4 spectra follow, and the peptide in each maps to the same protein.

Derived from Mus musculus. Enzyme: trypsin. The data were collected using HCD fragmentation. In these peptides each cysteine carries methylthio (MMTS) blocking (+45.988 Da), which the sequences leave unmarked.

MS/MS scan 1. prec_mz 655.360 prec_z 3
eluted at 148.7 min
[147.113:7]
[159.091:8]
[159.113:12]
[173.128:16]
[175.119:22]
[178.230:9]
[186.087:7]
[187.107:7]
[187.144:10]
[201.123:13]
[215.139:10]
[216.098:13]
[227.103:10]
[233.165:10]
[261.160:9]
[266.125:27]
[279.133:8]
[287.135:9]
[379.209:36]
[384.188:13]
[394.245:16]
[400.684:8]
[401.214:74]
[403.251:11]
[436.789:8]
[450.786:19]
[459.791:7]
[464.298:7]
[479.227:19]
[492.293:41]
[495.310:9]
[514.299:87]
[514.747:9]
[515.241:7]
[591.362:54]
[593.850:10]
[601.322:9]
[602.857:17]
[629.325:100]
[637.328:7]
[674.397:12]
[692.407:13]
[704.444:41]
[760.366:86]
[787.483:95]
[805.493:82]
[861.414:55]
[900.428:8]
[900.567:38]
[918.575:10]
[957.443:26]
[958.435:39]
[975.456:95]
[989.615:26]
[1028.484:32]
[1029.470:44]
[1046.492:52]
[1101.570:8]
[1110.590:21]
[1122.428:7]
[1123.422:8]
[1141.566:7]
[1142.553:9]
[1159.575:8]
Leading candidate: GAHLIVLTIANTMDLPER (99%)
Peak annotations: 175.119: y1, 186.087: int. AN, 187.144: int. LT-CO, 215.139: int. LT, 216.098: int. NT, 227.103: int. PE, 266.125: b3, 287.135: y2-NH3, 379.209: b4, 384.188: y3-NH3, 394.245: b8-H2O(2+), 401.214: y3, 403.251: b8(2+), 450.786: b9-H2O(2+), 459.791: b9(2+), 464.298: a5, 479.227: y8-H2O(2+), 492.293: b5, 495.310: b10(2+), 514.299: y4, 514.747: y9-H2O(2+), 515.241: y9-NH3(2+), 591.362: b6, 593.850: b12-H2O(2+), 602.857: b12(2+), 629.325: y5, 704.444: b7, 760.366: y6, 787.483: b8-H2O, 805.493: b8, 861.414: y7, 900.567: b9-H2O, 918.575: b9, 957.443: y8-H2O, 958.435: y8-NH3, 975.456: y8, 989.615: b10, 1028.484: y9-H2O, 1029.470: y9-NH3, 1046.492: y9, 1141.566: y10-H2O, 1142.553: y10-NH3, 1159.575: y10

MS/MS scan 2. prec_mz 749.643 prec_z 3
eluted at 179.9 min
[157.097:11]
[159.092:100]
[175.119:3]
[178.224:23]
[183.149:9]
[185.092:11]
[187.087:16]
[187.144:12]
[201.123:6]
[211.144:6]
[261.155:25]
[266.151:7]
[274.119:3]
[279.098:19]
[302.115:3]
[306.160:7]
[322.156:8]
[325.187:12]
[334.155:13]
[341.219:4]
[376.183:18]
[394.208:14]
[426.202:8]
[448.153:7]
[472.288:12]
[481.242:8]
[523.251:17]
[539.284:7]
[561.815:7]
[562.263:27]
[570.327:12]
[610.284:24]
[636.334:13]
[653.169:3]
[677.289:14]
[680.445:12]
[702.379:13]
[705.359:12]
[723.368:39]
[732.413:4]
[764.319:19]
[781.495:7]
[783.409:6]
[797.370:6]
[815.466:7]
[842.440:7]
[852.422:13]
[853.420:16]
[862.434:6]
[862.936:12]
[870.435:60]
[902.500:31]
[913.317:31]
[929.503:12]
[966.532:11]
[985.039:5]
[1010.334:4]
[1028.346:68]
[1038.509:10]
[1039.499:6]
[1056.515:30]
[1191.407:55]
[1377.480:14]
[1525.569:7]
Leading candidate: SPPAQEIFWYDCSDWDNK (99%)
Peak annotations: 157.097: a2, 159.092: Imm-W, 185.092: b2, 261.155: y2, 266.151: int. PPA, 274.119: int. DW-CO, 279.098: int. YD, 302.115: int. DW, 306.160: int. FW-CO, 334.155: int. FW, 376.183: y3, 394.208: int. PPAQ, 426.202: int. PAQE, 448.153: y7-H2O(2+), 481.242: b5, 523.251: int. PPAQE, 539.284: int. PAQEI, 562.263: y4, 610.284: b6, 636.334: int. PPAQEI, 677.289: y5, 705.359: b7-H2O, 723.368: b7, 764.319: y6, 842.440: a8, 852.422: b8-H2O, 870.435: b8, 913.317: y7, 1010.334: y8-H2O, 1028.346: y8, 1038.509: b9-H2O, 1056.515: b9, 1191.407: y9, 1377.480: y10

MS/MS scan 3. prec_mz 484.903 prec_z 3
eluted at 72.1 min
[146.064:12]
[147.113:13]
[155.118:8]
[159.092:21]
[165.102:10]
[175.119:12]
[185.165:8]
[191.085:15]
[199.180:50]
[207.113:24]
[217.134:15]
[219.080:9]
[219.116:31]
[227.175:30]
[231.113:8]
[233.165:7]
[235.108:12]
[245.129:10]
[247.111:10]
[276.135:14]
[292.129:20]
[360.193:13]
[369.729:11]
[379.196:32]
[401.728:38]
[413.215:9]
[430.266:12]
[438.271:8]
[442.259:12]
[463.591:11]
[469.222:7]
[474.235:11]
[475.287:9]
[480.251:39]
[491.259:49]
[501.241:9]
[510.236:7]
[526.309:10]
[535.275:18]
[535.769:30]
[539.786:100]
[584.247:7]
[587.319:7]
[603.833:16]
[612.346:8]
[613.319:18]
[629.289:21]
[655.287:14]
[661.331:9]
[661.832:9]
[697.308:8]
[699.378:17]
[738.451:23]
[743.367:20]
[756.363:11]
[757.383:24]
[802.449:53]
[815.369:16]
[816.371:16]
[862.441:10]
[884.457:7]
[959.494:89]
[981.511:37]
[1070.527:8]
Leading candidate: MSFQPYSHSQLK (99%)
Peak annotations: 147.113: y1, 191.085: a2, 219.080: b2, 475.287: y4, 480.251: y8(2+), 535.275: y9-H2O(2+), 535.769: y9-NH3(2+), 612.346: y5, 661.331: y11(2+), 661.832: y11(2+)+i, 699.378: y6, 862.441: y7, 959.494: y8, 1070.527: y9-NH3
Likely co-fragmented peptide: LLFPPKDDHTLR (3+, m/z 484.61): 175.119: y1, 227.175: b2, 526.309: y4, 756.363: y6, 884.457: y7, 981.511: y8

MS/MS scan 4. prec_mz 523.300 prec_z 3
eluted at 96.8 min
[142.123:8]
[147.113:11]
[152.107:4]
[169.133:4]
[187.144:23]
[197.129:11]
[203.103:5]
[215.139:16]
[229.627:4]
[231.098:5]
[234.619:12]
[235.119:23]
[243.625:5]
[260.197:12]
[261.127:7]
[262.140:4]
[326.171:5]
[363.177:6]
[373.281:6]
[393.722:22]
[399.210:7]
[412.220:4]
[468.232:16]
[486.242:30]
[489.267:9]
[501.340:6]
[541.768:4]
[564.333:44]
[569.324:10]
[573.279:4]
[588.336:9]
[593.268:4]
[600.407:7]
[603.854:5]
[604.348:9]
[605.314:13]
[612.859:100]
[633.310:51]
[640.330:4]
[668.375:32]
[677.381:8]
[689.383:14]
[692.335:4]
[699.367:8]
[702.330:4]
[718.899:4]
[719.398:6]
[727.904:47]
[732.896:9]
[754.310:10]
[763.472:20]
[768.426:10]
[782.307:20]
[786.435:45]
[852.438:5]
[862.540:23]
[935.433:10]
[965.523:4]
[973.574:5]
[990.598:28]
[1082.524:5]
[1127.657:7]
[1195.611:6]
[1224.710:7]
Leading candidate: LTEPHQVYVQILK (99%)
Peak annotations: 147.113: y1, 187.144: y3(2+), 197.129: b2-H2O, 203.103: int. TE-CO, 215.139: b2, 231.098: int. TE, 235.119: int. PH, 260.197: y2, 326.171: b3-H2O, 363.177: int. PHQ, 373.281: y3, 501.340: y4, 564.333: y9(2+), 600.407: y5, 604.348: y10-NH3(2+), 612.859: y10(2+), 668.375: y11-H2O(2+), 677.381: y11(2+), 718.899: y12-H2O(2+), 719.398: y12-NH3(2+), 727.904: y12(2+), 763.472: y6, 862.540: y7, 973.574: y8-NH3, 990.598: y8, 1127.657: y9, 1195.611: b10, 1224.710: y10
Likely co-fragmented peptide: RNQSFCPTVNLDK (3+, m/z 523.25): 262.140: y2, 399.210: b3, 486.242: b4, 489.267: y4, 588.336: y5, 633.310: b5, 689.383: y6, 782.307: b6, 786.435: y7, 935.433: y8

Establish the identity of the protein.
Origin recognition complex subunit 1 (Orc1, Q9Z1N2).

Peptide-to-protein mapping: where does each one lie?
SPPAQEIFWYDCSDWDNK (105-122), LTEPHQVYVQILK (552-564), GAHLIVLTIANTMDLPER (623-640), MSFQPYSHSQLK (655-666).

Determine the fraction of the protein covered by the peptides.
61 of 840 residues (7%).